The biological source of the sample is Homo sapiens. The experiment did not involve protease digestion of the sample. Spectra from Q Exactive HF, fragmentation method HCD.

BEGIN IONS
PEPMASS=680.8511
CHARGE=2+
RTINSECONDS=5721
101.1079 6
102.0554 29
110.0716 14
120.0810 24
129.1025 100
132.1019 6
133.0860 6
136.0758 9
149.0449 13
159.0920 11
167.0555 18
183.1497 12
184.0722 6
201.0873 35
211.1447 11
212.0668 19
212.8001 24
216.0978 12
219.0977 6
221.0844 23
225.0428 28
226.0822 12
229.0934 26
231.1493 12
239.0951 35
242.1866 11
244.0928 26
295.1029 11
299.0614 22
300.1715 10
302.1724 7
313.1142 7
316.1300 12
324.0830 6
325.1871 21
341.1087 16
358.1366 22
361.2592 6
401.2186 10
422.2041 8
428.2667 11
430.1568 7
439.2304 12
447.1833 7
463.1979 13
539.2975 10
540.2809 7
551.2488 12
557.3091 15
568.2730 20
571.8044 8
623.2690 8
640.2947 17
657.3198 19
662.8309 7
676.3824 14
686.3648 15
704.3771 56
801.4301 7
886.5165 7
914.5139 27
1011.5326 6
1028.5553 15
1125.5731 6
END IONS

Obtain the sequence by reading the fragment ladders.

The precursor has m/z 680.8511 and charge 2+, which gives a neutral mass of 1359.688 Da.

Take water plus a proton (19.018) as the start and read the y series from the C-terminus:
y2 219.0977: +200.0799 = a mass that would fit A + E, or C + P
y4 447.1833: +228.0856 = a mass that would fit M + P, or N + N
y6 657.3198: +210.1365 = a mass that would fit L/I + P
Step from the last y ion to MH+: 703.38 = a stretch of undetermined residues

From the N-terminus, the b series, with one proton (1.007) as its origin:
b2 242.1866: +241.1793 = a mass that would fit K + L/I
b3 428.2667: +186.0801 = W
b4 557.3091: +129.0424 = E
b5 704.3771: +147.0680 = F
b6 801.4301: +97.0530 = P
b7 914.5139: +113.0838 = L/I
b8 1028.5553: +114.0414 = N
The whole peptide (MH+ - H2O) lies 314.13 above the last b ion, matching a mass that would fit Q + W

b 1028.5553 plus y 219.0977 differs from the neutral mass plus two protons by 114.05 = N

From these steps alone: [gap 241.1793]WEFPLNN[gap 200.0799]. I and L are not distinguished.

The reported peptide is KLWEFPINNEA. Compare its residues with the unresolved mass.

241.1793 Da is KL, whose residues add up to 241.179.
200.0799 Da is EA, whose residues add up to 200.080.
Its calculated mass is 1359.682 Da, and the precursor gives 1359.688.

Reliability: almost certain
Identified fragments:
mz,ion
219.0977,y2+
447.1833,y4+
657.3198,y6+
242.1866,b2+
428.2667,b3+
557.3091,b4+
704.3771,b5+
801.4301,b6+
401.2186,b6++
914.5139,b7+
1028.5553,b8+
571.8044,b9++
201.0873,y2-H2O+
430.1568,y4-NH3+
640.2947,y6-NH3+
539.2975,b4-H2O+
540.2809,b4-NH3+
686.3648,b5-H2O+
1011.5326,b8-NH3+
1125.5731,b9-NH3+
101.1079,a1+
676.3824,a5+
886.5165,a7+
325.1871,internal PIN
358.1366,internal NNE
439.2304,internal PINN
463.1979,internal WEF
568.2730,internal PINNE
102.0554,immonium E
120.0810,immonium F
159.0920,immonium W